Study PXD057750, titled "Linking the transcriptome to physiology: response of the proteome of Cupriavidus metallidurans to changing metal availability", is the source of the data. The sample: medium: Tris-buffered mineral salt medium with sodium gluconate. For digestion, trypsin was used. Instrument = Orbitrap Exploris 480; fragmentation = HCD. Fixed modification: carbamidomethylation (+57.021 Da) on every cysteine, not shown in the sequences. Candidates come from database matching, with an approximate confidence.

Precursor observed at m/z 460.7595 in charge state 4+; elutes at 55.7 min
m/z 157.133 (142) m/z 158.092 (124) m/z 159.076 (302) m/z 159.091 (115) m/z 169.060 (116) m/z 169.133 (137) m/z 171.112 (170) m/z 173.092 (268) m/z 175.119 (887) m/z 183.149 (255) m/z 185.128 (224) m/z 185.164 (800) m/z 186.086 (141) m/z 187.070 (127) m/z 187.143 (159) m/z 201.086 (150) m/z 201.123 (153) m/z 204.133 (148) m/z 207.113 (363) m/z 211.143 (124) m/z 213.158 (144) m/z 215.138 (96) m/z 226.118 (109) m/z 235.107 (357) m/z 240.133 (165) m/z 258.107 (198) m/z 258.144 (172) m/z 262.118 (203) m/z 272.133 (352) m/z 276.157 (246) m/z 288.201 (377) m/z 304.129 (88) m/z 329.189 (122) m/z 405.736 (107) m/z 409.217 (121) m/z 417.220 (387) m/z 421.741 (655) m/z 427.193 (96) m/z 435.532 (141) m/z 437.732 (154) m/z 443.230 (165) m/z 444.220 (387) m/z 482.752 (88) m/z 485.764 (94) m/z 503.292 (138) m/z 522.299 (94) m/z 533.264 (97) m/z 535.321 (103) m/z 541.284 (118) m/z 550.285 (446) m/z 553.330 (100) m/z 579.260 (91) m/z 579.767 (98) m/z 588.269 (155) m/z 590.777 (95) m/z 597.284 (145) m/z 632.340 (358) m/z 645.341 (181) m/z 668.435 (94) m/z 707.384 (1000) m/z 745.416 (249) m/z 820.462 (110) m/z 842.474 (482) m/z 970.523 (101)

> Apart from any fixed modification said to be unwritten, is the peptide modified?
No modification to report.

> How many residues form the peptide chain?
The peptide has 17 residues.

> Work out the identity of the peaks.
158.09 (y1-17); 175.12 (y1); 226.12 (internal GAP); 240.13 (b2-18); 258.11 (internal AEG); 258.14 (b2); 421.74 (y7^2); 485.76 (y9^2); 503.29 (y4); 541.28 (y10-18^2); 550.29 (y10^2); 553.33 (b5-18); 632.34 (y5); 745.42 (y6); 842.47 (y7); 970.52 (y9)

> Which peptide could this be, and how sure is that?
EKLVTVAEGAPLEEAKR (prob. 0.99)